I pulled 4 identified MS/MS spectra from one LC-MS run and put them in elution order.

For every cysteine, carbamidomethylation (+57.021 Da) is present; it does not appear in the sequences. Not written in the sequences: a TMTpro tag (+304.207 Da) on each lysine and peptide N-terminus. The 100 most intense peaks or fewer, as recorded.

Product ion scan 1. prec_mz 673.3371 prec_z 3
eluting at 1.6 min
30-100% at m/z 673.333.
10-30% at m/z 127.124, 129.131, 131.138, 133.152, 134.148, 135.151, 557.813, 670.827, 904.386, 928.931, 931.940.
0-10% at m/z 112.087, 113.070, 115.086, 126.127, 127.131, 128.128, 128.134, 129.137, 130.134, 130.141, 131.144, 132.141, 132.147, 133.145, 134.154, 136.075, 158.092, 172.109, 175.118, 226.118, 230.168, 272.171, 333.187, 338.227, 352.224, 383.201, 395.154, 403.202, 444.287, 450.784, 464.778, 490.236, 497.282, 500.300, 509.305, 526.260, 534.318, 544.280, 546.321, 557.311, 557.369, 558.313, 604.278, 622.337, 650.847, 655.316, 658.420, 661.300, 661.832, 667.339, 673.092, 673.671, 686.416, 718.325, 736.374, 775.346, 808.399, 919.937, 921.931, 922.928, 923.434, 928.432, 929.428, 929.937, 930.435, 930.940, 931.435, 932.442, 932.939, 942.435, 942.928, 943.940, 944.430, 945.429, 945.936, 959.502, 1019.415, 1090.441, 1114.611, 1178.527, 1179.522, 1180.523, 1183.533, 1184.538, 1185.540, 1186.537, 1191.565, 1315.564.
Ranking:
1) RLEPQADEGGGGGSGGGGR (prob. 0.99)
Annotated peaks: 112.09 (imm. R-NH3), 126.13 (tag reporter), 127.12 (tag reporter), 127.13 (tag reporter), 128.13 (tag reporter), 128.13 (tag reporter), 129.13 (tag reporter), 129.14 (tag reporter), 130.13 (tag reporter), 130.14 (tag reporter), 131.14 (tag reporter), 131.14 (tag reporter), 132.14 (tag reporter), 132.15 (tag reporter), 133.15 (tag reporter), 133.15 (tag reporter), 134.15 (tag reporter), 134.15 (tag reporter), 135.15 (tag reporter), 158.09 (y1-NH3+), 175.12 (y1+), 226.12 (internal PQ), 352.22 (b3++), 403.20 (y5+), 464.78 (b5++), 490.24 (y6+), 500.30 (b6++), 557.37 (b2-NH3+), 557.81 (b7++), 558.31 (b7++ isotope), 604.28 (y8+), 622.34 (b8++), 650.85 (b9++), 661.30 (y9+), 667.34 (precursor-H2O+++), 673.33 (precursor+++), 673.67 (precursor+++ isotope), 686.42 (b3-NH3+), 718.33 (y10+), 736.37 (b12++), 775.35 (y11+), 808.40 (b14++), 904.39 (y12+), 1019.42 (y13+), 1090.44 (y14+), 1114.61 (b7+), 1315.56 (y16+)

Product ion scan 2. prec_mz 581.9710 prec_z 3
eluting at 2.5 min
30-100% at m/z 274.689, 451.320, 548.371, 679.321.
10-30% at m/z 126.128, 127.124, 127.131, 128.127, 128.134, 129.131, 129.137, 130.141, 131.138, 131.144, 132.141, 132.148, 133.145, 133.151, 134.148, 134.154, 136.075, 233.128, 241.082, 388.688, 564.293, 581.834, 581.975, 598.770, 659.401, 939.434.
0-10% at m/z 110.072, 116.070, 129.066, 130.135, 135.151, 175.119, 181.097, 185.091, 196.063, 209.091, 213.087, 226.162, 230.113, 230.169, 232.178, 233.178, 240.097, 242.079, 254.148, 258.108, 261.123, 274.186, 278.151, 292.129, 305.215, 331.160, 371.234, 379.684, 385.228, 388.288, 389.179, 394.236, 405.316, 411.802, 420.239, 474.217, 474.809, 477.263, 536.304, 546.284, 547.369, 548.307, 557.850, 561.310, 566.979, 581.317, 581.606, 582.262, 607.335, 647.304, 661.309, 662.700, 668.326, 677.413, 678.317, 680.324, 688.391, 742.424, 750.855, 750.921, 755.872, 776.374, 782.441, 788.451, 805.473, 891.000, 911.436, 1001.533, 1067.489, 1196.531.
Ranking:
1) DGSDPYQEPK (prob. 0.99)
Annotated peaks: 126.13 (tag reporter), 127.12 (tag reporter), 127.13 (tag reporter), 128.13 (tag reporter), 128.13 (tag reporter), 129.13 (tag reporter), 129.14 (tag reporter), 130.14 (tag reporter), 130.14 (tag reporter), 131.14 (tag reporter), 131.14 (tag reporter), 132.14 (tag reporter), 132.15 (tag reporter), 133.15 (tag reporter), 133.15 (tag reporter), 134.15 (tag reporter), 134.15 (tag reporter), 135.15 (tag reporter), 136.08 (imm. Y), 185.09 (internal DP-CO), 213.09 (internal DP), 226.16 (y1++), 230.11 (internal QE-CO), 233.13 (internal PY-CO), 240.10 (internal QE-H2O), 258.11 (internal QE), 261.12 (internal PY), 274.69 (y2++), 292.13 (internal YQ), 305.22 (cleaved tag), 389.18 (internal PYQ), 394.24 (y4-H2O++), 420.24 (b1+), 451.32 (y1+), 477.26 (b2+), 536.30 (a3+), 546.28 (b3-H2O+), 548.37 (y2+), 564.29 (b3+), 581.98 (precursor+++), 659.40 (y3-H2O+), 661.31 (b4-H2O+), 677.41 (y3+), 679.32 (b4+), 680.32 (b4+ isotope), 776.37 (b5+), 788.45 (y4-NH3+), 805.47 (y4+), 911.44 (a6+), 939.43 (b6+), 1067.49 (b7+), 1196.53 (b8+)

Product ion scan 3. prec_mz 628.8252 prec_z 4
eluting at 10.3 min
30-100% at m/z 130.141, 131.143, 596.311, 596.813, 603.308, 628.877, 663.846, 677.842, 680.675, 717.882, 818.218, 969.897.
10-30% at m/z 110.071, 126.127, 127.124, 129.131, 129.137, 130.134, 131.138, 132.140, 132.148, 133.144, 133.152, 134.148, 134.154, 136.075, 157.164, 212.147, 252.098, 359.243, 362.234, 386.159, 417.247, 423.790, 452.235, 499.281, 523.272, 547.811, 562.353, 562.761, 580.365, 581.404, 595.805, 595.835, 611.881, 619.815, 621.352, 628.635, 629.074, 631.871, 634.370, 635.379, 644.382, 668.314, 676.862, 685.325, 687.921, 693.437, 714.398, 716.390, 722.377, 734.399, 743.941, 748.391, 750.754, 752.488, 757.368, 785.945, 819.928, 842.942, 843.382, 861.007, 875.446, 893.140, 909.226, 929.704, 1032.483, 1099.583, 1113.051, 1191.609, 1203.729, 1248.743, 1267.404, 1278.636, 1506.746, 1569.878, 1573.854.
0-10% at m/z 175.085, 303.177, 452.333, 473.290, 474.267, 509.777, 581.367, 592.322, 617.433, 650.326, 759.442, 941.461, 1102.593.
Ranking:
1) RLEEETEYLNSQLEDAIR (prob. 0.90)
Annotated peaks: 126.13 (tag reporter), 127.12 (tag reporter), 129.13 (tag reporter), 129.14 (tag reporter), 130.13 (tag reporter), 130.14 (tag reporter), 131.14 (tag reporter), 131.14 (tag reporter), 132.14 (tag reporter), 132.15 (tag reporter), 133.14 (tag reporter), 133.15 (tag reporter), 134.15 (tag reporter), 134.15 (tag reporter), 136.08 (imm. Y), 359.24 (y3+), 474.27 (y4+), 523.27 (y9++), 596.31 (b7++), 596.81 (b7++ isotope), 603.31 (y5+), 677.84 (b8++), 716.39 (y6+), 734.40 (b9++), 1113.05 (b16++), 1191.61 (b7+)

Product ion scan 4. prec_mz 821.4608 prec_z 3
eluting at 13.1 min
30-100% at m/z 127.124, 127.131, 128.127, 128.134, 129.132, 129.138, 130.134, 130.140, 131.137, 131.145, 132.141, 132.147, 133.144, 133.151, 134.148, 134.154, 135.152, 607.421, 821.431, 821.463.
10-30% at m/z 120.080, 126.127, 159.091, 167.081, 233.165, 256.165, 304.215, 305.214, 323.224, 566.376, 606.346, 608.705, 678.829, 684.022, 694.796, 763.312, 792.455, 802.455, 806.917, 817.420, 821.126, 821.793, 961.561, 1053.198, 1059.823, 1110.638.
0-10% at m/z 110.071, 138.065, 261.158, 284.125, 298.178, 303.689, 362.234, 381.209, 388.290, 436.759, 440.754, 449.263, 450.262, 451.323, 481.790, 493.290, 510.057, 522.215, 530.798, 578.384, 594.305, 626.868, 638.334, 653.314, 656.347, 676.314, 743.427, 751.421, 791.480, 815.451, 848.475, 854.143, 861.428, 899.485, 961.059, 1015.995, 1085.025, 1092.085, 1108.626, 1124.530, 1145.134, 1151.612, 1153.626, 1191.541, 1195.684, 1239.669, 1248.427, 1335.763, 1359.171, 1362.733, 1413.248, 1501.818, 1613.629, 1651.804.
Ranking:
1) STIGGQIMFLTGMVDKR (prob. 0.90)
Annotated peaks: 120.08 (imm. F), 126.13 (tag reporter), 127.12 (tag reporter), 127.13 (tag reporter), 128.13 (tag reporter), 128.13 (tag reporter), 129.13 (tag reporter), 129.14 (tag reporter), 130.13 (tag reporter), 130.14 (tag reporter), 131.14 (tag reporter), 131.15 (tag reporter), 132.14 (tag reporter), 132.15 (tag reporter), 133.14 (tag reporter), 133.15 (tag reporter), 134.15 (tag reporter), 134.15 (tag reporter), 135.15 (tag reporter), 304.22 (y2++), 305.21 (cleaved tag), 493.29 (b2+), 578.38 (a3+), 607.42 (y2+), 751.42 (y10++), 815.45 (precursor-H2O+++), 821.46 (precursor+++), 821.79 (precursor+++ isotope), 848.48 (b6+), 961.56 (b7+), 1110.64 (y7+), 1239.67 (b9+), 1501.82 (y10+)

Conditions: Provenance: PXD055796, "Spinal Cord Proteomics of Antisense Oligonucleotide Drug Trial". This one is from Homo sapiens. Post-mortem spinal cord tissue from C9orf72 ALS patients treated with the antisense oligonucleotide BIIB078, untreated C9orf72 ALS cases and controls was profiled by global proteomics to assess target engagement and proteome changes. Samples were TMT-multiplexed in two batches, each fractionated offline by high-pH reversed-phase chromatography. Sample details: run type: fraction series; material: spinal cord tissue; extract: high-pH reversed-phase peptide fraction; fraction: 43. Peptides were generated by digestion with trypsin. Measured on Orbitrap Astral (HCD).